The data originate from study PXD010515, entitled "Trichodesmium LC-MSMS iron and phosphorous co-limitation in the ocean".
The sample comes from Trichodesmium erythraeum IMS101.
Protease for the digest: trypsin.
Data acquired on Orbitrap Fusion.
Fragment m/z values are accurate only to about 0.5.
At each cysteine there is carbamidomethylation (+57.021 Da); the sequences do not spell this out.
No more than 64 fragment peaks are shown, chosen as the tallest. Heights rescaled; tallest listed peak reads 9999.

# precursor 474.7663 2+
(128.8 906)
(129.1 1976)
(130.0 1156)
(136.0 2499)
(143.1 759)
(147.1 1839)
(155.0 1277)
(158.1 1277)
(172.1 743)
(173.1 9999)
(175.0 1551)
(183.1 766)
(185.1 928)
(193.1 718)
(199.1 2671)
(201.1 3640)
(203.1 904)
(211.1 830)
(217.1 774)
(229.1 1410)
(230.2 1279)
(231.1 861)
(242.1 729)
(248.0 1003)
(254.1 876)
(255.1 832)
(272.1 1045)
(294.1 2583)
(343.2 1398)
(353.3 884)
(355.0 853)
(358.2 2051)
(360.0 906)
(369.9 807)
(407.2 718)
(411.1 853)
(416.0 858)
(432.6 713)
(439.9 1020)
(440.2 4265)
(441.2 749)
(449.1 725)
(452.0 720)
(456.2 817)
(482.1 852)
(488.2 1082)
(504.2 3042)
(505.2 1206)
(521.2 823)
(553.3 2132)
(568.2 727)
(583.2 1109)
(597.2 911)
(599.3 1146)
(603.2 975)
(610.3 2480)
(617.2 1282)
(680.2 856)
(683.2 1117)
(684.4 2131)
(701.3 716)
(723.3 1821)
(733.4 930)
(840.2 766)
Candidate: TVMLPIM(+15.99)K
Conf.: confident
Alternatives: none
Precursor mass error: -0.4 ppm | Matched intensity: 30% | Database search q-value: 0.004 | Protein: Valine--tRNA ligase (valS, Q10YZ0) | Location: 249-256 | Protein's organism: Trichodesmium erythraeum | Observed mass: 947.518 Da
Explained peaks: 147.1 is y1; 294.1 is y2; 407.2 is y3; 504.2 is y4; 617.2 is y5; 201.1 is b2; 129.1 is y1-H2O; 183.1 is b2-H2O; 173.1 is a2; 505.2 is y4 isotope